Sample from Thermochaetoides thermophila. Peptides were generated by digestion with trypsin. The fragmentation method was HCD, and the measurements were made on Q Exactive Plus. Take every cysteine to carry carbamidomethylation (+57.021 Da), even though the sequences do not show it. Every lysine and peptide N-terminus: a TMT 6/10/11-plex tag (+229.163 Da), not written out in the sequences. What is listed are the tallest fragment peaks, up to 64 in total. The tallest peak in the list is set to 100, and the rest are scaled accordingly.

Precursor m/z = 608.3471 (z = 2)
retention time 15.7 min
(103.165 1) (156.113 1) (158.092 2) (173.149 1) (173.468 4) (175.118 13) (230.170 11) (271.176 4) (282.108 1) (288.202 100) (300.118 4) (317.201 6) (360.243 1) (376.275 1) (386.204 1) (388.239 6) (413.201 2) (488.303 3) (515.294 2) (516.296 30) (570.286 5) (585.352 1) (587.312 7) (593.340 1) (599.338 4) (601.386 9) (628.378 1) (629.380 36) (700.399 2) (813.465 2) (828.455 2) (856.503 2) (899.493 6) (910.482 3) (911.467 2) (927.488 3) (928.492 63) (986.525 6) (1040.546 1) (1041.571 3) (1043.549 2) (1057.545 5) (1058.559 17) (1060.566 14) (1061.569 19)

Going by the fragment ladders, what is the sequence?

The 2+ precursor at m/z 608.3471 corresponds to a neutral mass of 1214.680 Da.

y-ion ladder, read starting at the C-terminus, from H2O plus a proton (19.018):
y1 175.118: +156.100 = R
y2 288.202: +113.084 = L/I
y? 587.312: +299.110 = an unassigned stretch
y? 700.399: +113.087 = L/I
y? 828.455: +128.056 = Q
y? 899.493: +71.038 = A
Final y -> MH+: 316.19 = S with the terminal +229.16

Reading from the N-terminal end, the b series starts at a proton (1.007):
b1 317.201: +316.194 = S with the terminal +229.16
b2 388.239: +71.038 = A
b3 516.296: +128.057 = Q
b4 629.380: +113.084 = L/I
b6 813.465: +184.085 = a gap that may be P + S (this step gives no order)
b7 928.492: +115.027 = D
b8 1041.571: +113.079 = L/I
Mass difference, last b ion to MH+ minus H2O: 156.11 = R

So far the sequence reads SAQL[gap 184.085]DLR, with masses in place of the unread parts. L = Leu or Ile.

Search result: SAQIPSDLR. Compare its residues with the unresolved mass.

- PS: calculated 184.085, observed 184.085
Total: 1214.682 Da calculated, 1214.680 Da from the precursor.

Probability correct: 0.99
Interpreted peaks: 175.12 = y1, 288.20 = y2, 587.31 = y5, 700.40 = y6, 828.46 = y7, 899.49 = y8, 317.20 = b1, 388.24 = b2, 516.30 = b3, 629.38 = b4, 813.47 = b6, 928.49 = b7, 1041.57 = b8, 158.09 = y1-NH3, 271.18 = y2-NH3, 386.20 = y3-NH3, 570.29 = y5-NH3, 910.48 = b7-H2O, 911.47 = b7-NH3, 360.24 = a2, 488.30 = a3, 601.39 = a4, 599.34 = p-H2O++, 282.11 = int PSD-H2O, 300.12 = int PSD, 413.20 = int IPSD, 230.17 = intact tag